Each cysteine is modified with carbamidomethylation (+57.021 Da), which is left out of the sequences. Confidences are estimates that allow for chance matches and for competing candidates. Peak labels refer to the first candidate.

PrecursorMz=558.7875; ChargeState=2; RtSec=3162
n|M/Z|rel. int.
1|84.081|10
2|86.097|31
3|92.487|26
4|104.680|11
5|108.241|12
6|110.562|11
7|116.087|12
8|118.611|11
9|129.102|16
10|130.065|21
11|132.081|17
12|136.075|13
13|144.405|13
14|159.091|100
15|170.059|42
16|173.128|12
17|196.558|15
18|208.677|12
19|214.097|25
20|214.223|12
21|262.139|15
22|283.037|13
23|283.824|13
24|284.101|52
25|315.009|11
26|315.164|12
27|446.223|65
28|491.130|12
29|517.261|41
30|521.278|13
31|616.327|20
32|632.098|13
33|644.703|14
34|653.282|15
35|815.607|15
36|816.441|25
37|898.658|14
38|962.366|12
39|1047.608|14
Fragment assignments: 262.139 = y2 +DK | 446.223 = y4 +PS | 517.261 = y5 +A | 616.327 = y6 +V | 816.441 = y8 +SL | 129.102 = y1-H2O | 284.101 = b2-NH3 | 315.164 = int NSL | 84.081 = imm K-NH3 | 86.097 = imm L/I | 159.091 = imm W
Match: WNSLVAPSDK - 99%
Modifications: none
Precursor error: -0.6 ppm
Explained intensity: 48%
Bond coverage: 5 of 9
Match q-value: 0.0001
From protein: Cytoplasmic aconitate hydratase (ACO1, A0A671UBX0)
Protein positions: 643-652
Measured neutral mass: 1115.560 Da
Residues whose order the peaks leave open: W1-N2, S3-L4, P7-S8, D9-K10

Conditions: The sample was prepared from Sparus aurata. Liver proteins extracted in urea/thiourea/CHAPS, cleaned up, SP3 digestion with Trypsin/LysC; 500 ng peptides on nanoLC (50 cm C18 EASY-Spray) coupled to Q Exactive, positive-mode DDA top-10 HCD, label-free. Sample details: material: liver; trial: overcrowding; time: 54 days. Protease used: trypsin. Mass spectrometer used: Q Exactive.